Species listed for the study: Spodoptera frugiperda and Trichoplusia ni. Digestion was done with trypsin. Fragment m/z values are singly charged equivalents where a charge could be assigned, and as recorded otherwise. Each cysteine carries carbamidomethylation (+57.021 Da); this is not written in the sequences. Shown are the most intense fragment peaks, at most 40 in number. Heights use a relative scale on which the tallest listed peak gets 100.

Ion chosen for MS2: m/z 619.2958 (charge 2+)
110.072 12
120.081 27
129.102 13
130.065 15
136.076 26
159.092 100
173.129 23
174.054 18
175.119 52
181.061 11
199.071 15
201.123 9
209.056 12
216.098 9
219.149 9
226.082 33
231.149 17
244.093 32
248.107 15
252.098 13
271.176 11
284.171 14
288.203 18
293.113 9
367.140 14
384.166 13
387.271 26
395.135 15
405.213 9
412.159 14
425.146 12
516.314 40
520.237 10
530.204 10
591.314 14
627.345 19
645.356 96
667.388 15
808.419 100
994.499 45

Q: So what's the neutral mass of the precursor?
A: 1236.577 Da = 2 × (m/z − 1.00728).

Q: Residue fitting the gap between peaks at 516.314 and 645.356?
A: The difference is 129.042, which corresponds to glutamate (E), residue mass 129.043.

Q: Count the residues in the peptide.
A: Residues: 9.

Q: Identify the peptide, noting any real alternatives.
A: ENWYEEVLR (prob. 0.99)

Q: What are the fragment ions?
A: 175.119 is y1 | 288.203 is y2 | 387.271 is y3 | 516.314 is y4 | 645.356 is y5 | 808.419 is y6 | 994.499 is y7 | 244.093 is b2 | 271.176 is y2-NH3 | 627.345 is y5-H2O | 226.082 is b2-H2O | 412.159 is b3-H2O | 216.098 is a2 | 293.113 is internal YE | 136.076 is immonium Y | 159.092 is immonium W

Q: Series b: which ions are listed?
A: b2.

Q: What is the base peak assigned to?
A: m/z 159.092: immonium W, the immonium ion of tryptophan.